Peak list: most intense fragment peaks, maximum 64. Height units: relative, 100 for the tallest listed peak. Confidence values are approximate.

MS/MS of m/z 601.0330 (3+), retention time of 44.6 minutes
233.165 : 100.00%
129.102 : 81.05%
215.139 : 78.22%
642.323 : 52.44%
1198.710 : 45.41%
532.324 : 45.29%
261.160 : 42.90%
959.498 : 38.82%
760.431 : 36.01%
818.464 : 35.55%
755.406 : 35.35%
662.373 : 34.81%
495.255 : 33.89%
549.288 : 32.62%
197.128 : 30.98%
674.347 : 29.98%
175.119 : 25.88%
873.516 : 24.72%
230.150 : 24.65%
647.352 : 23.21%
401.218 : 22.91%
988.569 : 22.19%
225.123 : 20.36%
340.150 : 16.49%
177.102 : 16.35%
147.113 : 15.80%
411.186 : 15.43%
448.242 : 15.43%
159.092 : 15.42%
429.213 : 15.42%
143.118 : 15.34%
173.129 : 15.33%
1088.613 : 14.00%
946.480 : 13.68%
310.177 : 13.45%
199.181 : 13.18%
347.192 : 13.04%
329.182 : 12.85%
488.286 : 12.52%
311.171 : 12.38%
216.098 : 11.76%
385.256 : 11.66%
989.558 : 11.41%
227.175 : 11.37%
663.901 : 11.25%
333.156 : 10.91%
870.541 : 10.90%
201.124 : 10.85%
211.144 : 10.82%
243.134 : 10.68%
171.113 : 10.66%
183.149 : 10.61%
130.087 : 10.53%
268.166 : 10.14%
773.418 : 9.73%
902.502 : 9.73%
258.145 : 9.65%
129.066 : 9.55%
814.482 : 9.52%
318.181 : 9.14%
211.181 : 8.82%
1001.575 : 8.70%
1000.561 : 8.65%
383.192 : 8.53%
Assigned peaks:
129.102 → y1-H2O
130.087 → y1-NH3
147.113 → y1
233.165 → a2
258.145 → y2-H2O
261.160 → b2
268.166 → int(PLG)
329.182 → y3-H2O
347.192 → y3
401.218 → y8-NH3 2+
448.242 → y4
549.288 → y5
662.373 → y6
663.901 → y13 2+
818.464 → y8
870.541 → b8
988.569 → y10
1198.710 → y12
Best hit: LFLTKPLGIGVLTTAEK, firm, 99%
Modified residues: none
Chemical formula: C85H145N19O23
Calculated mass: 1800.0761 Da
Precursor error: +0.6 ppm
Intensity explained: 37%
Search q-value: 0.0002
Likely interfering peptide: EIGFLFGQYK, charge 2, m/z 601.32; its peaks: b2 243.134, y2 310.177, y4 495.255, y5 642.323, y6 755.406, y8 959.498

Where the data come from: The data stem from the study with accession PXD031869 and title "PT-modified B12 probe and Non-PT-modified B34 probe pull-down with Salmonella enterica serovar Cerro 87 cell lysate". Origin (species): Salmonella enterica subsp. enterica serovar Cerro. The digest was prepared with trypsin. Run on Q Exactive.